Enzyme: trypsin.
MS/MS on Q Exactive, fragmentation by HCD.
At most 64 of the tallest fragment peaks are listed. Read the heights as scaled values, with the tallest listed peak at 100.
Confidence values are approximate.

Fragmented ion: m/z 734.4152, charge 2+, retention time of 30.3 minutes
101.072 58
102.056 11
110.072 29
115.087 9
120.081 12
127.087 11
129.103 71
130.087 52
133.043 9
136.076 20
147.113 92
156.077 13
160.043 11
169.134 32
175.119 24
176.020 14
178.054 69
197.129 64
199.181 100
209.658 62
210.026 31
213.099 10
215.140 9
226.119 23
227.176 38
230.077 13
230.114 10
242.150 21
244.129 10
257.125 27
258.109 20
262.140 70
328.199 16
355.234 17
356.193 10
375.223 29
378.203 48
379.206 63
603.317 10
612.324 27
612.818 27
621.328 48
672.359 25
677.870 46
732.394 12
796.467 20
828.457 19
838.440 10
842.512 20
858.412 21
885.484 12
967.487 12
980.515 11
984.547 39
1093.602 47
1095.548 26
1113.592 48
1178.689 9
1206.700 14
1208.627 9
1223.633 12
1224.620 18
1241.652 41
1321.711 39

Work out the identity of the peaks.
immonium Q at 101.072, immonium E at 102.056, y1-H2O at 129.103, y1-NH3 at 130.087, y1 at 147.113, a2 at 199.181, b2 at 227.176, QE-CO internal at 230.114, LQ internal at 242.150, y2-H2O at 244.129, QE internal at 258.109, y2 at 262.140, b3 at 355.234, y3 at 375.223, y11-H2O²⁺ at 612.324, y11-NH3²⁺ at 612.818, y11²⁺ at 621.328, y6 at 672.359, y12²⁺ at 677.870, b7 at 796.467, y7 at 828.457, y9 at 984.547, b10 at 1093.602, y10 at 1113.592, y11-H2O at 1223.633, y11-NH3 at 1224.620, y11 at 1241.652, b12 at 1321.711

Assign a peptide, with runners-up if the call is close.
LLQEGVRPAELDK
Match probability: 0.99